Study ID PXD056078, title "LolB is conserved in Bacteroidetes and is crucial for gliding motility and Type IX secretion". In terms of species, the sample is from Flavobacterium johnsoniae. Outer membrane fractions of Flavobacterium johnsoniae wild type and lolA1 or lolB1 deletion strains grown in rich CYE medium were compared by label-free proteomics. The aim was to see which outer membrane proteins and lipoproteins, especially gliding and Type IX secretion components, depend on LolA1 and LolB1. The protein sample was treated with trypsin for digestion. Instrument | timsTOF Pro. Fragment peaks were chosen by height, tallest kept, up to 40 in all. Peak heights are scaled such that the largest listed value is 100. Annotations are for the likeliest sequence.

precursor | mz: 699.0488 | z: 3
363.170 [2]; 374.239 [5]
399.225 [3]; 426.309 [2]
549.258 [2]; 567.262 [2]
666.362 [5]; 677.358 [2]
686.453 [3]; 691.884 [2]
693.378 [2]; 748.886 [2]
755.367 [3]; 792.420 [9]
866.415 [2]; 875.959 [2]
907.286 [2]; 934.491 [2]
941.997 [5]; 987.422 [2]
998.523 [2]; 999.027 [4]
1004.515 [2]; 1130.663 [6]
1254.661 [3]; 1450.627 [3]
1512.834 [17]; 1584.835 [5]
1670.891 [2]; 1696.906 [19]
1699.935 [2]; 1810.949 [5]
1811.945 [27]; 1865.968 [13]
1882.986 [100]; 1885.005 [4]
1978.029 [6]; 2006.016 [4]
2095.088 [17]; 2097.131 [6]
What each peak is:
mz,ion
374.239,y3 +LNK
686.453,y6 +KAI
1130.663,y10
792.420,y14^2+
1696.906,y15 +L
1811.945,y16 +D
1882.986,y17 +A
941.997,y17^2+
998.523,y18^2+ +L
399.225,b4
1865.968,y17-NH3
1978.029,y18-H2O
693.378,prec-NH3^3+
426.309,int(KAIL)
999.027,y18^2+ iso1
Putative peptide: VLADLAMNHPEAFKAILNK, high
Theoretical neutral mass: 2094.1296 Da | Precursor mass error: -2.4 ppm | Cleavages seen: 8 of 18 | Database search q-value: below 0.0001 | Organism: Flavobacterium johnsoniae | Precursor neutral mass: 2094.125 Da | Order taken from the database: A6-H9, P10-F13, K14-I16, L17-K19